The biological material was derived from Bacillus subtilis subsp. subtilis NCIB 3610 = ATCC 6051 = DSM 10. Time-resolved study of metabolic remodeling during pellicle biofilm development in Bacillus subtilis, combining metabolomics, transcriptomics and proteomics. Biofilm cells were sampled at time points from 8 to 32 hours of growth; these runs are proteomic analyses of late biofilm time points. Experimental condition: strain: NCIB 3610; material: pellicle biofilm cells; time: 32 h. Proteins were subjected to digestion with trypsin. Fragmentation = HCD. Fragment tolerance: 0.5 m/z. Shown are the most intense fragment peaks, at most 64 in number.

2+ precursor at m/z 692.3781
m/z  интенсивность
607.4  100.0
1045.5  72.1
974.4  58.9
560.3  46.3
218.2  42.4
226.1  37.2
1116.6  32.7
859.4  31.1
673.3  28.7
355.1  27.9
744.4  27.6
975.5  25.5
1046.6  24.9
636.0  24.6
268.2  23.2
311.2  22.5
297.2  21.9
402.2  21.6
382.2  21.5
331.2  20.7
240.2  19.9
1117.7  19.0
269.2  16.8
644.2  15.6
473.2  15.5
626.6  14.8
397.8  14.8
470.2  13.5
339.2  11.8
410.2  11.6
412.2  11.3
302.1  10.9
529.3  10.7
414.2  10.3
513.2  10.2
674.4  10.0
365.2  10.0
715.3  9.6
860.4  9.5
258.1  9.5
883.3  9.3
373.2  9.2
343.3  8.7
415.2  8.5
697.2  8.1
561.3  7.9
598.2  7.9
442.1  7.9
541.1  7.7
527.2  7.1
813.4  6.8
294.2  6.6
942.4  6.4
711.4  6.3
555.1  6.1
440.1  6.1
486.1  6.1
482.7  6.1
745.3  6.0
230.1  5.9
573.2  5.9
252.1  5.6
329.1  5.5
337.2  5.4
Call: LGPAADDAISAAIAK (firm)
Modified residues: none
Theoretical neutral mass: 1382.7405 Da
Error: +0.8 ppm
Share of listed intensity explained: 66%
Bonds covered: 13 of 14
Protein match: Acetolactate synthase (alsS, Q04789)
Position in protein: 192-206
Organism: Bacillus subtilis
Stretches of unproven order: A14-K15
Fragment ions: y2 = 218.2, y3 = 331.2, y4 = 402.2, y5 = 473.2, y6 = 560.3, y7 = 673.3, y7^2+ = 337.2, y8 = 744.4, y9 = 859.4, y10 = 974.4, y11 = 1045.5, y12 = 1116.6, y13^2+ = 607.4, y14^2+ = 636.0, b3 = 268.2, b4 = 339.2, b5 = 410.2, b8 = 711.4, a3 = 240.2, a4 = 311.2, a5 = 382.2, y6 M+1 = 561.3, y7 M+1 = 674.4, y8 M+1 = 745.3, y9 M+1 = 860.4, y10 M+1 = 975.5, y11 M+1 = 1046.6, y12 M+1 = 1117.7